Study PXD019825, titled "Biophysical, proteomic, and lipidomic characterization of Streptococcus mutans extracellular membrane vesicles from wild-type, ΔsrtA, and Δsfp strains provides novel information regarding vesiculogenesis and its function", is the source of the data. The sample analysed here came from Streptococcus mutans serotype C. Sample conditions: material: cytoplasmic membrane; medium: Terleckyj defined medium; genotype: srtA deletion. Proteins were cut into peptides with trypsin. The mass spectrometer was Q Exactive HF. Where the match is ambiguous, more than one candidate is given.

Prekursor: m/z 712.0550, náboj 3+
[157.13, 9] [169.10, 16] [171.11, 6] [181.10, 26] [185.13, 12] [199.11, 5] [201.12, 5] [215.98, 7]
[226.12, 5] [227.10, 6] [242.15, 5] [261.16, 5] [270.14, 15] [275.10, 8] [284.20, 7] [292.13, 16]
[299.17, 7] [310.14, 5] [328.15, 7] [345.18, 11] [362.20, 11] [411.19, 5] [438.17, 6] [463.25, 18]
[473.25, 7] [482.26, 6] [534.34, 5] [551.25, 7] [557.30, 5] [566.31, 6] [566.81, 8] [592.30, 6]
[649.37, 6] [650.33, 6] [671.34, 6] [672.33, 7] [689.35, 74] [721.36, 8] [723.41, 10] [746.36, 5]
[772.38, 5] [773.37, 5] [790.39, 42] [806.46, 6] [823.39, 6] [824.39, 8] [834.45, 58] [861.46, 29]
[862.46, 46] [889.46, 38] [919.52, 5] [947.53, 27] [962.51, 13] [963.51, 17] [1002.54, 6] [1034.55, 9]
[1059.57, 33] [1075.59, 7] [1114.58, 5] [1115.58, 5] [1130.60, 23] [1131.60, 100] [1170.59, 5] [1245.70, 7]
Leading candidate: IAVIHDGQIQGIVTPETTNK (confidence 0.99)
PTMs: none
Molecular formula: C93H156N26O31
Calculated mass: 2133.1430 Da
Error: +0.1 ppm
Share of listed intensity explained: 56%
Backbone bonds with an ion: 14 of 19
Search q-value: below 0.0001
Observed mass: 2133.143 Da
Matched peaks:
- 157.13: a2
- 171.11: internal AV
- 181.10: internal TP-H2O
- 185.13: b2
- 199.11: internal TP
- 201.12: internal VT
- 227.10: internal PE
- 242.15: internal QI
- 261.16: y2
- 284.20: b3
- 299.17: internal GQI
- 310.14: internal TPE-H2O
- 328.15: internal TPE
- 345.18: y6²⁺
- 362.20: y3
- 438.17: internal HDGQ
- 463.25: y4
- 534.34: b5
- 566.81: b11²⁺
- 649.37: b6
- 671.34: y6-H2O
- 689.35: y6
- 723.41: b14²⁺
- 772.38: y7-H2O
- 773.37: y7-NH3
- 790.39: y7
- 806.46: a8
- 834.45: b8
- 889.46: y8
- 947.53: b9
- 1002.54: y9
- 1059.57: y10
- 1075.59: b10
- 1115.58: b11-NH3
- 1170.59: y11-NH3
- 1245.70: b12